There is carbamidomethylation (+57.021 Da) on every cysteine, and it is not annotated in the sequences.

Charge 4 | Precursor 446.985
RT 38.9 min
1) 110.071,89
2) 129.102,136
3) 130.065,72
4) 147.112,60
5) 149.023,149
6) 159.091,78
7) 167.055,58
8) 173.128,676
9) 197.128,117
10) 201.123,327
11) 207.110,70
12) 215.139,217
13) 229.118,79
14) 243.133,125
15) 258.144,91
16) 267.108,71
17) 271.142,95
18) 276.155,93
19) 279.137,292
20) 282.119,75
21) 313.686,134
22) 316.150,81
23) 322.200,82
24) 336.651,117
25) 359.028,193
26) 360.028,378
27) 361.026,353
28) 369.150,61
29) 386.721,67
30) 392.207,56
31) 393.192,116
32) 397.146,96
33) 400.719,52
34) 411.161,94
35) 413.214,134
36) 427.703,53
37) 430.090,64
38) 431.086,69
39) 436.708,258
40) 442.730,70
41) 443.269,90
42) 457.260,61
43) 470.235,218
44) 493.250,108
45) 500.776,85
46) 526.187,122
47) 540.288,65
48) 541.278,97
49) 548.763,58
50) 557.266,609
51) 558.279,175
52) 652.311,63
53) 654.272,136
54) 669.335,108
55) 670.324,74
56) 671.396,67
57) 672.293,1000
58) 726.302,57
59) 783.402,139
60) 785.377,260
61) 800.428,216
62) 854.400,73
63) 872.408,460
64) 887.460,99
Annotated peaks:
y1: 147.112
y2: 276.155
y3: 413.214
y3(2+): 207.110
y4: 470.235
y5: 557.266
y5(2+): 279.137
y6: 672.293
y6(2+): 336.651
y7: 785.377
y7(2+): 393.192
y8: 872.408
y8(2+): 436.708
y9(2+): 493.250
b2(2+): 129.102
b6: 800.428
b6(2+): 400.719
b7(2+): 457.260
b8(2+): 500.776
y2-H2O: 258.144
y8-H2O: 854.400
y8-H2O(2+): 427.703
y10-H2O(2+): 548.763
b4-H2O: 540.288
b4-NH3: 541.278
b4-NH3(2+): 271.142
b6-NH3: 783.402
b6-NH3(2+): 392.207
prec-NH3(4+): 442.730
IS-CO internal: 173.128
IS internal: 201.123
LE-CO internal: 215.139
DL internal: 229.118
LE internal: 243.133
HE internal: 267.108
SGH internal: 282.119
SLD internal: 316.150
DSGH internal: 397.146
SGHE internal: 411.161
imm H: 110.071
imm W: 159.091
First choice: KKWDLEISLDSGHEK
ID confidence: 70%
Also possible: KKWN[+0.9840]LEISLDSGHEK (confidence 20%)
Measured neutral mass: 1783.911 Da

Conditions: The analysed material came from Homo sapiens. The protease here was trypsin. Note that fragmentation was by HCD.